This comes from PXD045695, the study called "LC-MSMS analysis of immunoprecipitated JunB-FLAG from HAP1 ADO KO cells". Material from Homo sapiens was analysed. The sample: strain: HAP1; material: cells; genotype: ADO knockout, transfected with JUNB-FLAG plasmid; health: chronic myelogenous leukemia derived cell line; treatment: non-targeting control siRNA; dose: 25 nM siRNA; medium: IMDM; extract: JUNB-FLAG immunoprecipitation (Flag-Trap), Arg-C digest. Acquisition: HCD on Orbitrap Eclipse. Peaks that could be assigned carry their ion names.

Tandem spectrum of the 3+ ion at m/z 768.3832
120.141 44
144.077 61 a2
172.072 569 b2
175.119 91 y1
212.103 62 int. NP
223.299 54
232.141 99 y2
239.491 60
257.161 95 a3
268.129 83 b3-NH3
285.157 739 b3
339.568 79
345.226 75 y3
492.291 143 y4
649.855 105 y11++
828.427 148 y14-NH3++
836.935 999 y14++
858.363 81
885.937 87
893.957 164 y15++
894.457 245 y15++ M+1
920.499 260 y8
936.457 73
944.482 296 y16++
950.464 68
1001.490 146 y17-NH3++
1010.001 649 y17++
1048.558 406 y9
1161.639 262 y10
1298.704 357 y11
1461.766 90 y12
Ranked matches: {"NGIMTNPNYHLQSNQVFLGR": "very high"}
Modified residues: none
Theoretical neutral mass: 2302.1277 Da
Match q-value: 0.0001
Organism: Homo sapiens
Order not shown by the fragments: N1-G2, P7-N8, S13-V16